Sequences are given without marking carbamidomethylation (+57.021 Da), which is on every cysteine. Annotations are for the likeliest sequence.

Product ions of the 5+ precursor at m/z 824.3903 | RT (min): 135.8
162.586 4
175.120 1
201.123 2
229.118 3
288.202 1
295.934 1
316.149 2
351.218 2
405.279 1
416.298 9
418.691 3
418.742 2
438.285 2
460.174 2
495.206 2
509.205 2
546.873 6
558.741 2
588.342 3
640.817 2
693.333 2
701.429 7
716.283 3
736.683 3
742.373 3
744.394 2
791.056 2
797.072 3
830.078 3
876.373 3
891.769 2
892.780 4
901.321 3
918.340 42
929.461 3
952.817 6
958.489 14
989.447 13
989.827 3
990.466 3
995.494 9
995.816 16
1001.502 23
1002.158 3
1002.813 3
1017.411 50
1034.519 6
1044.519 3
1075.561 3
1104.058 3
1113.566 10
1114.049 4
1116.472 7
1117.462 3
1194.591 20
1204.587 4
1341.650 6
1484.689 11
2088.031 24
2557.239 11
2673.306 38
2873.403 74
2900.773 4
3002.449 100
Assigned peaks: y1 (175.120) | y2 (288.202) | y3 (416.298) | y5 (588.342) | y6 (701.429) | y6²⁺ (351.218) | y9 (1075.561) | y10 (1204.587) | y11 (1341.650) | y18 (2088.031) | y18²⁺ (1044.519) | y19³⁺ (742.373) | y20²⁺ (1194.591) | y23 (2673.306) | y23³⁺ (891.769) | y24³⁺ (929.461) | y25 (2873.403) | y25³⁺ (958.489) | y26 (3002.449) | y26³⁺ (1001.502) | y27³⁺ (1034.519) | b6 (716.283) | b8 (918.340) | b9 (1017.411) | b9²⁺ (509.205) | b10 (1116.472) | b10²⁺ (558.741) | y19-H2O²⁺ (1104.058) | b8-NH3 (901.321) | internal SL (201.123) | internal VE (229.118) | internal VES (316.149)
Putative peptide: KDDNNESDVVESLDAVYHTGTFVQIHEMQDLGDKLR
Probability correct: 0.99
Runners-up: none close
Mods: none
Chemical formula: C175H273N49O64S
Calculated mass: 4116.9335 Da
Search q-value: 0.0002

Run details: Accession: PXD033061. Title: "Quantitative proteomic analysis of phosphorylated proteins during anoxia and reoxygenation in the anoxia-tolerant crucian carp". Species: Carassius carassius. Peptides were produced with trypsin as the protease. Instrument = Q Exactive.